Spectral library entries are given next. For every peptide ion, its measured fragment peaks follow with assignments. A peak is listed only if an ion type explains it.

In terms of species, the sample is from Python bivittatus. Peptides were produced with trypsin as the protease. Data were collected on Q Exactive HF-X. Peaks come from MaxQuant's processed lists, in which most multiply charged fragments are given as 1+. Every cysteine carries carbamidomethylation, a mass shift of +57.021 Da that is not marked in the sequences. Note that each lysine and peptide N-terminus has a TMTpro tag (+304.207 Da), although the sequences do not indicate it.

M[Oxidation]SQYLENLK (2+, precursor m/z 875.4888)
```text
305.214   0.24 (intact tag)
451.320   0.64 (y1)
452.250   0.16 (b1)
475.283   0.07 (b2-CH4SO)
539.281   0.04 (b2)
564.404   0.24 (y2)
603.342   0.17 (b3-CH4SO)
667.341   0.13 (b3)
678.447   0.37 (y3)
766.405   0.26 (b4-CH4SO)
802.406   0.04 (a4)
807.490   0.28 (y4)
830.403   0.14 (b4)
866.977   0.06 (precursor-NH3²⁺)
879.489   0.21 (b5-CH4SO)
920.573   0.22 (y5)
943.488   0.12 (b5)
1008.532   0.27 (b6-CH4SO)
1072.530   0.10 (b6)
1083.636   0.16 (y6)
1122.575   0.26 (b7-CH4SO)
1186.572   0.11 (b7)
1211.696   0.09 (y7)
1235.659   0.22 (b8-CH4SO)
1281.705   0.05 (y8-NH3)
1298.729   0.13 (y8)
1299.657   0.08 (b8)
1749.970   1.00 (precursor)
```
Estimated probability: 99%